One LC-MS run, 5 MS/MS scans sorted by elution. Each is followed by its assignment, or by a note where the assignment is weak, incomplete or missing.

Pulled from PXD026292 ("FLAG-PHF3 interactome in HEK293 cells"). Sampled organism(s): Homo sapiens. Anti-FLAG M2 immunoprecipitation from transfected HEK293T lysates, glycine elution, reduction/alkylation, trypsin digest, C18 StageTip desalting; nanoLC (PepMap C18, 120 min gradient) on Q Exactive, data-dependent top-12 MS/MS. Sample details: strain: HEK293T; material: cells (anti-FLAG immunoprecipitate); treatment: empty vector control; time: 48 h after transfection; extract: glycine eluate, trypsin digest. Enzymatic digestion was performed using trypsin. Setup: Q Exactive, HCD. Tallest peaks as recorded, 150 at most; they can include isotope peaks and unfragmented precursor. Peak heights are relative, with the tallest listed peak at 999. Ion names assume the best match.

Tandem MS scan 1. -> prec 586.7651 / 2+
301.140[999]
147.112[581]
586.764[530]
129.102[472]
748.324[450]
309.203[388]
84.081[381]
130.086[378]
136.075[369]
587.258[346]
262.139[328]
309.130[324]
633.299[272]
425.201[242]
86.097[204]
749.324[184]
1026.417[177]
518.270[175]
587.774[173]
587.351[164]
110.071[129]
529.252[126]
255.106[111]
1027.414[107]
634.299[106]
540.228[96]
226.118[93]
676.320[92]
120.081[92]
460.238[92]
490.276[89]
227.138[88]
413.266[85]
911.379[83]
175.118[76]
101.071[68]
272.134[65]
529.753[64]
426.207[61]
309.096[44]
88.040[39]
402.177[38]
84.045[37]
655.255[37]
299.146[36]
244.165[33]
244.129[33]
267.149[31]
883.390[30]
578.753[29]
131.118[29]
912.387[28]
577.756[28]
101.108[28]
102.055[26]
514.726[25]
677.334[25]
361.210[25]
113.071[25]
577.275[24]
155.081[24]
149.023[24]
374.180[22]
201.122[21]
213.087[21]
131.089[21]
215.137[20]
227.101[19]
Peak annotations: 147.112 -> y1 +K | 262.139 -> y2 +D | 425.201 -> y3 +Y | 540.228 -> y4 +D | 655.255 -> y5 +N(+0.98) | 529.252 -> y8++ +RFV | 272.134 -> b2 +DR | 518.270 -> b4 +FV | 633.299 -> b5 +N(+0.98) | 748.324 -> b6 +D | 911.379 -> b7 +Y | 1026.417 -> b8 +D | 129.102 -> y1-H2O | 130.086 -> y1-NH3 | 244.129 -> y2-H2O | 255.106 -> b2-NH3 | 402.177 -> b3-NH3 | 88.040 -> a1 | 490.276 -> a4 | 883.390 -> a7 | 577.756 -> p-H2O++ | 586.764 -> p++ | 84.081 -> imm. K-NH3 | 101.108 -> imm. K | 120.081 -> imm. F | 136.075 -> imm. Y | 131.089 -> y1-NH3 iso1 | 426.207 -> y3 iso1 | 529.753 -> y8++ iso1 | 634.299 -> b5 iso1 | 749.324 -> b6 iso1 | 912.387 -> b7 iso1 | 1027.414 -> b8 iso1
Ranking:
1. DRFVN(+0.98)DYDK | 99%
Modifications: deamidation on N5
Intensity explained: 60%
Precursor neutral mass: 1171.516 Da

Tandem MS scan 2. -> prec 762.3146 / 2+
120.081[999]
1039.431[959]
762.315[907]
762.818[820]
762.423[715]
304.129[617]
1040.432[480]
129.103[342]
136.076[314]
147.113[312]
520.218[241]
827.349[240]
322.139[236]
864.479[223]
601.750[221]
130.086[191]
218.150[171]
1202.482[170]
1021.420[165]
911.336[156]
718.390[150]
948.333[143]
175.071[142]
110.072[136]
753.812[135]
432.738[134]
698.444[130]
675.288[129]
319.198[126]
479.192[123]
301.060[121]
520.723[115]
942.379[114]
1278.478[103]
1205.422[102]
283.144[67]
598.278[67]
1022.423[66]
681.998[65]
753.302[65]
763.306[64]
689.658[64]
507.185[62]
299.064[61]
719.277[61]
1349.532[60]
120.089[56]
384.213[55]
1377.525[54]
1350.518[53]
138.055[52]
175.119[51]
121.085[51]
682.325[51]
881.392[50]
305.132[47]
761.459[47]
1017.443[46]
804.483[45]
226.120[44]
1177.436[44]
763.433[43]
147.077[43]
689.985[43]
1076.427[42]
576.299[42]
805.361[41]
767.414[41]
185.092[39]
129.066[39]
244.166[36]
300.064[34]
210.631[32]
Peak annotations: 147.113 -> y1 +K | 218.150 -> y2 +A | 319.198 -> y3 +T | 576.299 -> y5 +QE | 805.361 -> y8 +GGD | 942.379 -> y9 +D(+21.98) | 1039.431 -> y10 +P | 520.218 -> y10++ | 1202.482 -> y11 +Y | 601.750 -> y11++ | 675.288 -> y12++ +F | 175.071 -> b2 +SS | 322.139 -> b3 +F | 948.333 -> b9 | 1205.422 -> b11 +QE | 1377.525 -> b13 +TA | 129.103 -> y1-H2O | 130.086 -> y1-NH3 | 1021.420 -> y10-H2O | 304.129 -> b3-H2O | 147.077 -> a2 | 1177.436 -> a11 | 1349.532 -> a13 | 753.302 -> p-H2O++ | 753.812 -> p-NH3++ | 762.315 -> p++ | 120.081 -> imm. F | 136.076 -> imm. Y | 121.085 -> imm. F iso1 | 305.132 -> b3-H2O iso1 | 520.723 -> y10++ iso1 | 762.818 -> p++ iso1 | 1022.423 -> y10-H2O iso1 | 1040.432 -> y10 iso1
Ranking:
1. SSFYPDGGDQETAK with a sodium ion in place of a proton (+21.982 Da) (unlocalised) | 90%
Precursor neutral mass: 1522.615 Da

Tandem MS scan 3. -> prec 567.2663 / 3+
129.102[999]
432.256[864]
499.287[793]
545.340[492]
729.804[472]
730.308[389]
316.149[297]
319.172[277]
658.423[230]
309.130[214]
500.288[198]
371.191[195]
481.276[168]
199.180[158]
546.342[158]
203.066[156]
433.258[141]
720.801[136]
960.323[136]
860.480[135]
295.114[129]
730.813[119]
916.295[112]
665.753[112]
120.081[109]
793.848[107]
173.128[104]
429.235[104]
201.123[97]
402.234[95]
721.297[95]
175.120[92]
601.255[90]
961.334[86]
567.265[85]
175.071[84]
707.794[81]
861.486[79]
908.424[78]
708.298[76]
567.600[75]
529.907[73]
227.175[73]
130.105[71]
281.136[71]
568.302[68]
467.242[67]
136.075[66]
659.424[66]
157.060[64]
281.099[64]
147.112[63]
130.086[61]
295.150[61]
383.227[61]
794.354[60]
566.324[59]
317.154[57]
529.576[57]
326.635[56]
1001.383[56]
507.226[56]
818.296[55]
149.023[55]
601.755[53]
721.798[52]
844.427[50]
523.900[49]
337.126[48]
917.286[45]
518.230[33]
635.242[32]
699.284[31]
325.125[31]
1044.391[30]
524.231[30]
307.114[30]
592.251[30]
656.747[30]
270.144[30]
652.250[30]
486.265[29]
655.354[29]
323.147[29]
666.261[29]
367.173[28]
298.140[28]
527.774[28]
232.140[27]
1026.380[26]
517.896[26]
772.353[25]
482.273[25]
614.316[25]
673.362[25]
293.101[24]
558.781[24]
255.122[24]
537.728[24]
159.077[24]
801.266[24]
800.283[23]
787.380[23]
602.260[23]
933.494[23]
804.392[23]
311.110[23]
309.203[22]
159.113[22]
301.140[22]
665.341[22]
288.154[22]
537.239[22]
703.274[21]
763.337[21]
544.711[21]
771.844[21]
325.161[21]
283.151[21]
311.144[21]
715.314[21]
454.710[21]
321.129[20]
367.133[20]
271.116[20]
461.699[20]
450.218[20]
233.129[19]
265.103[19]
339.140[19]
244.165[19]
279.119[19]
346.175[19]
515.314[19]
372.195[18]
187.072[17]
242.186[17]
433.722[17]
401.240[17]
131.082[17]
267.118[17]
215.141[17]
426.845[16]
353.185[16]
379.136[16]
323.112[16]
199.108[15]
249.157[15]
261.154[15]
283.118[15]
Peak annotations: 147.112 -> y1 +K | 402.234 -> y4 +PSA | 326.635 -> y6++ +D(+37.95)P | 1001.383 -> y9 +SFD | 729.804 -> y14++ | 793.848 -> y15++ +K | 242.186 -> b2 +LK | 499.287 -> b5 +GEA | 933.494 -> b9 | 601.255 -> b11++ +DD(+37.95) | 129.102 -> y1-H2O | 130.086 -> y1-NH3 | 201.123 -> y2-NH3 | 288.154 -> y3-NH3 | 720.801 -> y14-H2O++ | 481.276 -> b5-H2O | 592.251 -> b11-H2O++ | 567.265 -> p+++ | 120.081 -> imm. F | 130.105 -> y1-H2O iso1 | 500.288 -> b5 iso1 | 567.600 -> p+++ iso1 | 601.755 -> b11++ iso1 | 602.260 -> b11++ iso2 | 721.297 -> y14-H2O++ iso1 | 721.798 -> y14-H2O++ iso2 | 730.308 -> y14++ iso1 | 730.813 -> y14++ iso2 | 794.354 -> y15++ iso1
Ranking:
1. LKGEATVSFDDPPSAK plus a calcium ion in place of two protons (+37.947 Da), site not determined | 90%
Precursor neutral mass: 1698.777 Da

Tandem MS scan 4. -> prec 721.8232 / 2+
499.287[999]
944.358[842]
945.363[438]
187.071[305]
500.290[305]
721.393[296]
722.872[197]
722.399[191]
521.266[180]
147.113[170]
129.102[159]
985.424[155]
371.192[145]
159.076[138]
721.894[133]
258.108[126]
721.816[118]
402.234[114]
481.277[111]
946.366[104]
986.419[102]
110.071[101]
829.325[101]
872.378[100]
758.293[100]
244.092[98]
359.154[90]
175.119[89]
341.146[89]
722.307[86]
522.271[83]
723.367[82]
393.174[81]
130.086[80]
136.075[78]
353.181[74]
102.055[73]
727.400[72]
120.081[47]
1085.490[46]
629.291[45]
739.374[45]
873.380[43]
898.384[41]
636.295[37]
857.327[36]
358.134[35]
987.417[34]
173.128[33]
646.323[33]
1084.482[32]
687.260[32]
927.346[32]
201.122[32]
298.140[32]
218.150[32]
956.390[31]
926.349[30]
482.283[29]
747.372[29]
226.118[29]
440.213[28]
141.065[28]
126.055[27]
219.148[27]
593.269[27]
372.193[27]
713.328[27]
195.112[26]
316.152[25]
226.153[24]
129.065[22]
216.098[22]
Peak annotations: 147.113 -> y1 +K | 218.150 -> y2 +A | 402.234 -> y4 +PS | 499.287 -> y5 +P | 636.295 -> y6 +D(+21.98) | 898.384 -> y8 +FD | 985.424 -> y9 +S | 1084.482 -> y10 +V | 593.269 -> y11++ +T | 187.071 -> b2 +GE | 258.108 -> b3 +A | 359.154 -> b4 +T | 944.358 -> b9 | 129.102 -> y1-H2O | 130.086 -> y1-NH3 | 201.122 -> y2-NH3 | 481.277 -> y5-H2O | 341.146 -> b4-H2O | 440.213 -> b5-H2O | 926.349 -> b9-H2O | 159.076 -> a2 | 195.112 -> int(PP) | 353.181 -> int(PPSA) | 102.055 -> imm. E | 120.081 -> imm. F | 482.283 -> y5-H2O iso1 | 500.290 -> y5 iso1 | 927.346 -> b9-H2O iso1 | 945.363 -> b9 iso1 | 946.366 -> b9 iso2 | 986.419 -> y9 iso1 | 987.417 -> y9 iso2
Ranking:
1. GEATVSFDDPPSAK plus a sodium ion in place of a proton (+21.982 Da), site not determined | 90%
Precursor neutral mass: 1441.632 Da

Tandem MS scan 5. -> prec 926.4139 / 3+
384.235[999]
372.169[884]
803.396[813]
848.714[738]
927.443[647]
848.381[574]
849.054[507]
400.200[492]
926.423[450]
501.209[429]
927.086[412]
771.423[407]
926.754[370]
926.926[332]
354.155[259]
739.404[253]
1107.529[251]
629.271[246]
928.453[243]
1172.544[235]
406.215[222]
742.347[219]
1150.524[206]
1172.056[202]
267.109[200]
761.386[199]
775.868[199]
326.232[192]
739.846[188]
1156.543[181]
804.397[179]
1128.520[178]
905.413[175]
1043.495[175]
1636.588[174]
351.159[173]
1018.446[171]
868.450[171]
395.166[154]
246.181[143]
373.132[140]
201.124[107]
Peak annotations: 246.181 -> y2 +VK | 803.396 -> y7 | 1018.446 -> y18++ | 848.381 -> y22+++ | 372.169 -> b3 +AYH | 501.209 -> b4 +E | 629.271 -> b5 +Q | 742.347 -> b6 +L | 1150.524 -> b10 | 739.846 -> b13++ +ITN | 739.404 -> y7-CH4SO | 868.450 -> y8-CH4SO | 354.155 -> b3-H2O | 395.166 -> int(HEQ) | 804.397 -> y7 iso1 | 848.714 -> y22+++ iso1 | 849.054 -> y22+++ iso2
Ranking:
1. AYHEQLSVAEITNAC(+45.99)FEPANQM(+15.99)VK plus a sodium ion in place of a proton (+21.982 Da), site not determined | 40%
2. something else | 60%
Precursor neutral mass: 2776.220 Da